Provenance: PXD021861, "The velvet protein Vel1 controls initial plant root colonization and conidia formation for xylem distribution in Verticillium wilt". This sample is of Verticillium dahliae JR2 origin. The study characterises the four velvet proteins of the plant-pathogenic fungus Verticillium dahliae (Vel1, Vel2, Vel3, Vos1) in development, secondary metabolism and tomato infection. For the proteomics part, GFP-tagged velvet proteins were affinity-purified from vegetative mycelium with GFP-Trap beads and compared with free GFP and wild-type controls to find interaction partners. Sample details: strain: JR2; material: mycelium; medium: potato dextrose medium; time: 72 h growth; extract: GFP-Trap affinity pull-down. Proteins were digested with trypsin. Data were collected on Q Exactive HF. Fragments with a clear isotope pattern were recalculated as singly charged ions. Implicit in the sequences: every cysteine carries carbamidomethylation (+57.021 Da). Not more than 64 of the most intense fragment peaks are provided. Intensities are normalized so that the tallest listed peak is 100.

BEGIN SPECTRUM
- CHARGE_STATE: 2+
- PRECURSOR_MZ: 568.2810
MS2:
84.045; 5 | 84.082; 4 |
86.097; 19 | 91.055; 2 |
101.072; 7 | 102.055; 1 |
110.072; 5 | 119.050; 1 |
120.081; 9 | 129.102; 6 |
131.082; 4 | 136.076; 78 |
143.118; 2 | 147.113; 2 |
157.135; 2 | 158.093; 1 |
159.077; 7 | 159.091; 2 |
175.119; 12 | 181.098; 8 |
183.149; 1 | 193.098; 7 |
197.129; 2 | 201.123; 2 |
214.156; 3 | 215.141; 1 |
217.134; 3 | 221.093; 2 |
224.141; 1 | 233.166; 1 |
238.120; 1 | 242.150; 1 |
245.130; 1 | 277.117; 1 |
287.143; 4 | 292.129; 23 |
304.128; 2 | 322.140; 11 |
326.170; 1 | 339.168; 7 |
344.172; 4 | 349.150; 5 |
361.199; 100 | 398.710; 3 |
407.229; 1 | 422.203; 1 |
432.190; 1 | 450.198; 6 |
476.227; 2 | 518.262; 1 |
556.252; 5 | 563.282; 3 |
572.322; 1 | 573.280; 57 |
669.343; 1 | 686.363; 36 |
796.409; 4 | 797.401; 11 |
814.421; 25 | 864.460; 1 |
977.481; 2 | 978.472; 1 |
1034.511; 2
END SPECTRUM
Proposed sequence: TGYQLPDWR
Match confidence: confident, 99%
Elemental formula: C52H74N14O15; Calculated mass: 1134.5458 Da; Intensity explained: 87%; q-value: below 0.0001; Neutral mass: 1134.547 Da; Residues whose order the peaks leave open: none
Matched peaks:
84.045 → Imm-Q-NH3
86.097 → Imm-L/I
101.072 → Imm-Q
131.082 → a2+
136.076 → Imm-Y
158.093 → y1-NH3+
159.077 → b2+
159.091 → Imm-W
175.119 → y1+
193.098 → int(GY-CO)
214.156 → int(QL-CO)
221.093 → int(GY)
242.150 → int(QL)
287.143 → y4++
292.129 → int(YQ)
304.128 → b3-H2O+
322.140 → b3+
326.170 → int(LPD)
344.172 → y2-NH3+
349.150 → int(GYQ)
361.199 → y2+
398.710 → y6-H2O++
422.203 → a4+
432.190 → b4-H2O+
450.198 → b4+
476.227 → y3+
556.252 → y4-NH3+
563.282 → b5+
573.280 → y4+
669.343 → y5-NH3+
686.363 → y5+
796.409 → y6-H2O+
797.401 → y6-NH3+
814.421 → y6+
977.481 → y7+
1034.511 → y8+